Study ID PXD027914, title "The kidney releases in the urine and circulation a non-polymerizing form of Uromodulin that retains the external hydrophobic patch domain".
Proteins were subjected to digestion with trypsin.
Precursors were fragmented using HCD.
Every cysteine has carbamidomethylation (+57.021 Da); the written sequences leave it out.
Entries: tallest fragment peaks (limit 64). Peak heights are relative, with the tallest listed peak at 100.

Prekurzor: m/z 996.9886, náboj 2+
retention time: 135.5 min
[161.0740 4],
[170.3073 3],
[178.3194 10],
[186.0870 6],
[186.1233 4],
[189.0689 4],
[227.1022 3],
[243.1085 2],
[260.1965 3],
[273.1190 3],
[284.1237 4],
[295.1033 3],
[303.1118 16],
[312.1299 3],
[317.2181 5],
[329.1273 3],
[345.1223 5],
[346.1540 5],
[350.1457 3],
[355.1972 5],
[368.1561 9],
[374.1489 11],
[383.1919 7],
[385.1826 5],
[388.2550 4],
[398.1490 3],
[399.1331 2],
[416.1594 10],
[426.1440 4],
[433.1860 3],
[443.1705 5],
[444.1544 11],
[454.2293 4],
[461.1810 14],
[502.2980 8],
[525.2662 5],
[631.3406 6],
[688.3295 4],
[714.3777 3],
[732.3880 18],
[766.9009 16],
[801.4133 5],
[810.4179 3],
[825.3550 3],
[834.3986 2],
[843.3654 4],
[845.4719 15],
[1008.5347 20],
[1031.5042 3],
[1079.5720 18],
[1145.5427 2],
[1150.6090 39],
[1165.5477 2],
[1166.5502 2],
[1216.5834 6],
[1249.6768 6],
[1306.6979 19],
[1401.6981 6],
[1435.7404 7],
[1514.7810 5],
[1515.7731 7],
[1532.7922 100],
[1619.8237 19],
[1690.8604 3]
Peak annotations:
260.1965,y(2) +KL
317.2181,y(3) +G
388.2550,y(4) +A
502.2980,y(5) +N
631.3406,y(6) +E
732.3880,y(7) +T
845.4719,y(8) +L
1008.5347,y(9) +Y
1079.5720,y(10) +A
1150.6090,y(11) +A
1249.6768,y(12) +V
1306.6979,y(13) +G
1435.7404,y(14) +E
1532.7922,y(15) +P
766.9009,y(15)²⁺
1619.8237,y(16) +S
810.4179,y(16)²⁺
1690.8604,y(17) +A
189.0689,b(2) +GM
303.1118,b(3) +N
374.1489,b(4) +A
461.1810,b(5) +S
843.3654,b(9)
714.3777,y(7)-H2O
1514.7810,y(15)-H2O
1515.7731,y(15)-NH3
801.4133,y(16)-H2O²⁺
443.1705,b(5)-H2O
444.1544,b(5)-NH3
825.3550,b(9)-H2O
161.0740,a(2)
346.1540,a(4)
433.1860,a(5)
186.0870,NA internal
186.1233,GK internal
227.1022,PE internal
243.1085,NAG internal
273.1190,NAS internal
284.1237,PEG internal
383.1919,PEGV internal
454.2293,PEGVA internal
525.2662,PEGVAA internal
Assignment: GMNASPEGVAAYLTENAGKL (99%)
PTMs: none; Elemental formula: C85H137N23O30S; Intensity explained: 83%; Backbone bonds with an ion: 17 of 19; Order not shown by the fragments: G1-M2, K19-L20